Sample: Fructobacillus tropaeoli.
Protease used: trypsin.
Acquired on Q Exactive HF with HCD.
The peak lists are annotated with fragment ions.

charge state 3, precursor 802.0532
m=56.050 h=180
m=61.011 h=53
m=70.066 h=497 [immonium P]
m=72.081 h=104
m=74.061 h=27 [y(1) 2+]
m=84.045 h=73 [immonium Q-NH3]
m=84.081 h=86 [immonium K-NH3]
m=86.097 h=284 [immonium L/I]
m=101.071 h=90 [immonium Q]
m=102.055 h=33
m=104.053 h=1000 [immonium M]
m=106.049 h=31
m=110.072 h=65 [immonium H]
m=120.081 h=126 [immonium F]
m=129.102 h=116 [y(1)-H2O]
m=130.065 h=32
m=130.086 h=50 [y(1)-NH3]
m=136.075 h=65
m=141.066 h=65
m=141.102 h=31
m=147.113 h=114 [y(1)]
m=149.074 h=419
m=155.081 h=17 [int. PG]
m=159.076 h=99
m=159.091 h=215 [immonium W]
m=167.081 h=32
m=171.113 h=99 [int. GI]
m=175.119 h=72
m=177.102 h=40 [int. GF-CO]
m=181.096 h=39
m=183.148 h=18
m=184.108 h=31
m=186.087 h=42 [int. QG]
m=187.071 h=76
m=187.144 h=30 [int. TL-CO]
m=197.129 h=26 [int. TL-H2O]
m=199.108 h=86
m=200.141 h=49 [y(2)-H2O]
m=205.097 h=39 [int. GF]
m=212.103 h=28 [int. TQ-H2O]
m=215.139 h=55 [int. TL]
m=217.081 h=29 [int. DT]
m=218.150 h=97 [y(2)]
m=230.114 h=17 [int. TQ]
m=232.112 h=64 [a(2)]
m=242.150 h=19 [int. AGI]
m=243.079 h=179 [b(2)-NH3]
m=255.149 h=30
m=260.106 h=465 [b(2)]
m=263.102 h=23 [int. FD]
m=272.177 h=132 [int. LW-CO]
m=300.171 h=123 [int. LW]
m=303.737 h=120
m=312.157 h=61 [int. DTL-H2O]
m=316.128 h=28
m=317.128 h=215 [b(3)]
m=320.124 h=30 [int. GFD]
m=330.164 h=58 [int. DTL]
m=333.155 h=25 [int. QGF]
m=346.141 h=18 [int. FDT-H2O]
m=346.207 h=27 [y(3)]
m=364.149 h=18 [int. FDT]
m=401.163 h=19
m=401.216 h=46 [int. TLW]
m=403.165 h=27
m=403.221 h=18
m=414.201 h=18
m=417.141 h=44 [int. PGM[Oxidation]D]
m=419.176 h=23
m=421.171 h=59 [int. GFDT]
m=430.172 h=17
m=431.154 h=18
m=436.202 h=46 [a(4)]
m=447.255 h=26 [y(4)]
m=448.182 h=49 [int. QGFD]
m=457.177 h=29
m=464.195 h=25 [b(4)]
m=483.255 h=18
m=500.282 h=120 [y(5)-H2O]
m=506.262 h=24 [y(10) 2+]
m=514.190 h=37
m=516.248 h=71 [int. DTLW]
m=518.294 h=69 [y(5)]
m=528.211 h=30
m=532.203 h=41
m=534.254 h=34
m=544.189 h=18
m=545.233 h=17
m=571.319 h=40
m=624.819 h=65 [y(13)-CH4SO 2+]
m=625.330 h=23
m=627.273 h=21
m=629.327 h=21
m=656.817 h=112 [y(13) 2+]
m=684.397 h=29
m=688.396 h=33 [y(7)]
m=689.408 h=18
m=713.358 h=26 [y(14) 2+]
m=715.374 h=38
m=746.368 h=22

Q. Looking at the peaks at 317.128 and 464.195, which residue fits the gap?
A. That is a gap of 147.067, so it matches phenylalanine (F) (residue mass 147.068).

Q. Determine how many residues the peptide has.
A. Its length is 22 residues.

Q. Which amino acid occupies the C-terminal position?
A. It is lysine (K).

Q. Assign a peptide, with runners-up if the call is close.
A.
  MQGFDTLWLPGM[Oxidation]DHAGIATQAK	firm